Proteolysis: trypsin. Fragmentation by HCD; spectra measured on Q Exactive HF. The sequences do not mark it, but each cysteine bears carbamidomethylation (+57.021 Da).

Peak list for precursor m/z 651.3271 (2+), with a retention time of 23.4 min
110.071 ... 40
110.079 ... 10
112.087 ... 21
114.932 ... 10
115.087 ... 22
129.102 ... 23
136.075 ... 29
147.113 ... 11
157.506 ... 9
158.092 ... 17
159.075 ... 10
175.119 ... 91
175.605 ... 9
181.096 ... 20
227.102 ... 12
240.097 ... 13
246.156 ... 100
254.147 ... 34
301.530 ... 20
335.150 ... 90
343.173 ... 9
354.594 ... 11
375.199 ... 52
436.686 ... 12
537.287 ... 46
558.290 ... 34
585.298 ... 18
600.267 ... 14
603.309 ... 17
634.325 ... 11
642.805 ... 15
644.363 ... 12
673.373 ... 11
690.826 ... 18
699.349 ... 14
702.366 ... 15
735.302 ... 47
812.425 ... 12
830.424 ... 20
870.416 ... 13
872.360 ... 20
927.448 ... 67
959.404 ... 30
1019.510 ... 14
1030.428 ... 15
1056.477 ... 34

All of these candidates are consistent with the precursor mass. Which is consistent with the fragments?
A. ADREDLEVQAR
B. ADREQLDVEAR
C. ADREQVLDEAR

Chosen: C (ADREQVLDEAR).

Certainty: 0.99
Ions assigned:
* 246.156 = y2
* 175.119 = y1
* 927.448 = b8
* 375.199 = y3
* 558.290 = y9 2+
* 1056.477 = b9
* 112.087 = immonium R-NH3
* 830.424 = y7
* 585.298 = y5-H2O
* 603.309 = y5
* 158.092 = y1-NH3
* 642.805 = precursor-NH3 2+
* 702.366 = y6
* 699.349 = b6
* 600.267 = b5
* 812.425 = b7
* 159.075 = a2
* 343.173 = b3